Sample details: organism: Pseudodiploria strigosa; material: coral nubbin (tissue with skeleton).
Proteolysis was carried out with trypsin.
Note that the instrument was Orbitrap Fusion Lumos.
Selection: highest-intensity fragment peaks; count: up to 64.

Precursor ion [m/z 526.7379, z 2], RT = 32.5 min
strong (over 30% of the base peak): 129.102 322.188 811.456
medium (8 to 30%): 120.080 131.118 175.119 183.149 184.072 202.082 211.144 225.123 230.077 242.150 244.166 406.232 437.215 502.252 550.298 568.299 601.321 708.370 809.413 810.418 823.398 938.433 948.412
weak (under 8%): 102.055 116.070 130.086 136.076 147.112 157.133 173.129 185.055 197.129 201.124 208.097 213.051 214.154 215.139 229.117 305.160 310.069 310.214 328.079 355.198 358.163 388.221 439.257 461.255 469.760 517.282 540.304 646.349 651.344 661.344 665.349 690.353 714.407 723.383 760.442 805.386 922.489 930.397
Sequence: NDDGTIDFR, 99%
PTMs: none; Chemical formula: C43H65N13O18; Theoretical neutral mass: 1051.4571 Da; Neutral mass: 1051.461 Da; Order not fixed by the main ion series: none
Fragment matches: 120.080 (imm. F); 175.119 (y1+); 202.082 (a2+); 213.051 (b2-NH3+); 230.077 (b2+); 305.160 (y2-NH3+); 322.188 (y2+); 328.079 (b3-NH3+); 437.215 (y3+); 550.298 (y4+); 651.344 (y5+); 690.353 (y6-H2O+); 708.370 (y6+); 805.386 (y7-H2O+); 823.398 (y7+); 938.433 (y8+)